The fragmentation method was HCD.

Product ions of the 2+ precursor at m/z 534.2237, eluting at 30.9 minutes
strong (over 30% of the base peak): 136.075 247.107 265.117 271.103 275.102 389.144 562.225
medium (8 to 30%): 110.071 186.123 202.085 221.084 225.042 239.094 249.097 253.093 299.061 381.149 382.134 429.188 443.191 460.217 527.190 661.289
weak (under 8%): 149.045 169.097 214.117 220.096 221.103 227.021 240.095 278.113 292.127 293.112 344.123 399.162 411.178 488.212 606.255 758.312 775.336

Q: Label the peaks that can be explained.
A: imm. H (110.07), imm. Y (136.08), internal NV-CO (186.12), internal NV (214.12), y2-H2O (253.09), a2 (265.12), y2 (271.10), b2-H2O (275.10), internal YN (278.11), internal YQ (292.13), b2 (293.11), y3-H2O (381.15), y3-NH3 (382.13), b3-H2O (389.14), y3 (399.16), internal YQH (429.19), b4-H2O (488.21), y4 (562.23), y5 (661.29), y6-NH3 (758.31), y6 (775.34)

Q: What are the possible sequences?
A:
* EYNVYQHD (firm)

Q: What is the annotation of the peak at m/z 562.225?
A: m/z 562.225: y4, the last 4 residues (YQHD), charge 1+.

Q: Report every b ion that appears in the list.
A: b2.

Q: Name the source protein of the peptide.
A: Peptidyl-prolyl cis-trans isomerase FKBP7 (FKBP7, Q9Y680), residues 213 to 220.